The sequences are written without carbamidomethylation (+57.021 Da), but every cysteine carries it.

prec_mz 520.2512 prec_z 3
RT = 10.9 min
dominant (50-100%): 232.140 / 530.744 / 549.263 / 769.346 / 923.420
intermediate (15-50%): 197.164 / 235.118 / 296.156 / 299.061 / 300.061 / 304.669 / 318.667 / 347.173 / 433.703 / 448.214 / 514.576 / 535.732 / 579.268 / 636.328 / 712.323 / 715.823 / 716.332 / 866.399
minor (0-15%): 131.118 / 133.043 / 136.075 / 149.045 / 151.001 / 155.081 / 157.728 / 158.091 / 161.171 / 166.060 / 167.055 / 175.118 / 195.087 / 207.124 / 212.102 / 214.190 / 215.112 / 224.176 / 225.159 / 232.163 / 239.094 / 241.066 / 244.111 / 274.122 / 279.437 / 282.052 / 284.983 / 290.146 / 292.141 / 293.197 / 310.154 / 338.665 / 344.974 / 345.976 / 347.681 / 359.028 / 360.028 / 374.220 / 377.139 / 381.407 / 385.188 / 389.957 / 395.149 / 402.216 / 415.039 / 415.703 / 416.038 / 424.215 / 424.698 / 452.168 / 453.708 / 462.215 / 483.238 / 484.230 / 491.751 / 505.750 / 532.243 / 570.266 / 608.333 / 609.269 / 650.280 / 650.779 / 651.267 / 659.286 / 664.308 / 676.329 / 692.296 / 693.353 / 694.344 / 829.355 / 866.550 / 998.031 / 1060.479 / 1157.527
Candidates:
* KICPHGPGYTTDGR [0.99]
Mods: only the fixed ones
Elemental formula: C66H103N21O21S
Bonds covered: 12 of 13
Neutral mass: 1557.732 Da
Assignments: 133.043: immonium C(cam) | 136.075: immonium Y | 155.081: int. GP | 158.091: y1-NH3 | 175.118: y1 | 195.087: int. HG | 207.124: int. PH-CO | 212.102: int. GPG | 214.190: a2 | 215.112: y2-NH3 | 224.176: b2-H2O | 225.159: b2-NH3 | 232.140: y2 | 235.118: int. PH | 274.122: int. IC | 292.141: int. PHG | 310.154: b5-NH3 2+ | 318.667: b5 2+ | 338.665: b6-NH3 2+ | 374.220: a3 | 385.188: b3-NH3 | 395.149: int. CPH | 402.216: b3 | 415.703: b8-NH3 2+ | 424.215: b8 2+ | 424.698: y8-H2O 2+ | 433.703: y8 2+ | 448.214: y4 | 452.168: int. CPHG | 462.215: y9 2+ | 505.750: b9 2+ | 514.576: p-NH3 3+ | 530.744: y10 2+ | 549.263: y5 | 570.266: y11-H2O 2+ | 579.268: y11 2+ | 608.333: a5 | 636.328: b5 | 650.280: y12-H2O 2+ | 659.286: y12 2+ | 664.308: b12 2+ | 676.329: b6-NH3 | 693.353: b6 | 712.323: y6 | 715.823: y13 2+ | 769.346: y7 | 866.399: y8 | 923.420: y9 | 1060.479: y10 | 1157.527: y11

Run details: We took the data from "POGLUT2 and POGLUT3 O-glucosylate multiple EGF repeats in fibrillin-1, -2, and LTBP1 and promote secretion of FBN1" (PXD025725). Sampled organism(s): Homo sapiens. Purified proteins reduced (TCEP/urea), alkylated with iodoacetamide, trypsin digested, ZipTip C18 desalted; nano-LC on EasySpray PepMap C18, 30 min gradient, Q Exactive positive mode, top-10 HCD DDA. Sample details: strain: HEK293T; material: recombinant protein purified from conditioned medium; genotype: wild type; protein: FBN2 C-terminal fragment. Digestion was done with trypsin. Instrument: Q Exactive (fragmentation by HCD).